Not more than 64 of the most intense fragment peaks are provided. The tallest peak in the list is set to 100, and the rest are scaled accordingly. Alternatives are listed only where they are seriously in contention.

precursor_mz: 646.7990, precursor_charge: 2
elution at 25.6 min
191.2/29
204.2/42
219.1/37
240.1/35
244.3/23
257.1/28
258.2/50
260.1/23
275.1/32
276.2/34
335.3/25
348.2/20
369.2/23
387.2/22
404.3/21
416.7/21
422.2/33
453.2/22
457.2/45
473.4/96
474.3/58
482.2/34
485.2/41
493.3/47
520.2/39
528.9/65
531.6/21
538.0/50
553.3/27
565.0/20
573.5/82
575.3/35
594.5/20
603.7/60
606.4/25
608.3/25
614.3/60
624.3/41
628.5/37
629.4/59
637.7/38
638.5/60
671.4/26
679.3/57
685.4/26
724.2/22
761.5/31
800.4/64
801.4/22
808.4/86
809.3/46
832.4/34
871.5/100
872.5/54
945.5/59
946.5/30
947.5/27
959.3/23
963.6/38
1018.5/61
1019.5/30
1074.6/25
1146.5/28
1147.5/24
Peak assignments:
275.1  y2 +QK
422.2  y3 +F
493.3  y4 +A
608.3  y5 +D
679.3  y6 +A
808.4  y7 +E
945.5  y8 +H
473.4  y8²⁺
1074.6  y9 +E
538.0  y9²⁺
573.5  y10²⁺ +A
219.1  b2 +FA
348.2  b3 +E
485.2  b4 +H
614.3  b5 +E
685.4  b6 +A
800.4  b7 +D
871.5  b8 +A
1018.5  b9 +F
1146.5  b10 +Q
257.1  y2-H2O
404.3  y3-H2O
191.2  a2
637.7  prec-H2O²⁺
801.4  b7+i
809.3  y7+i
872.5  b8+i
946.5  y8+i
1019.5  b9+i
1147.5  b10+i
Call: FAEHEADAFQK (very high, 99%)
Mods: none
Formula: C58H81N15O19
Calculated mass: 1291.5833 Da
Mass error: +0.1 ppm
Measured neutral mass: 1291.583 Da
Specificity: one end was not made by the enzyme
Residues the ladder does not order: none

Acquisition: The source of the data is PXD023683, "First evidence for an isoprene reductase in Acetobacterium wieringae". Sample details: organism: enrichment culture (Acetobacterium wieringae and Comamonas sp.); material: cells; medium: H2/bicarbonate minimal medium; treatment: no isoprene; time: 10 days. The proteins underwent trypsin digestion. Acquisition details: instrument Orbitrap Fusion Lumos, fragmentation HCD. Fragment tolerance: 0.5 m/z.